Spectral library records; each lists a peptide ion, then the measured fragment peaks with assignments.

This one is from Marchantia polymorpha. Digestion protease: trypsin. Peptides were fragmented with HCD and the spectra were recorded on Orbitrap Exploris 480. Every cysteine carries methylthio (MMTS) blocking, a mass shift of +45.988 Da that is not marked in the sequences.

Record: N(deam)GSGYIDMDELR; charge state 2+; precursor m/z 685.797
891.422 100 [y(7)+]
778.339 99 [y(6)+]
136.075 52 [immonium Y]
663.312 47 [y(5)+]
1111.508 34 [y(9)+]
1054.487 29 [y(8)+]
452.177 28 [a(5)+]
175.119 21 [y(1)+]
228.134 21
299.098 20 [b(4)-H2O+]
145.061 20 [a(2)+]
173.056 19 [b(2)+]
417.245 18 [y(3)+]
288.202 17 [y(2)+]
270.159 16
120.080 15
593.304 15
127.050 15
748.373 14
147.112 14
823.395 13
434.167 13
1068.495 12
981.461 12
480.172 12 [b(5)+]
211.107 12
129.102 11
298.155 11
308.123 11 [internal SGY]
462.162 11 [b(5)-H2O+]
532.272 10 [y(4)+]
230.114 10
175.087 10
216.098 10
146.060 10
219.149 10
329.182 10
1123.535 9
130.065 9
1169.544 9
Probability: 0.99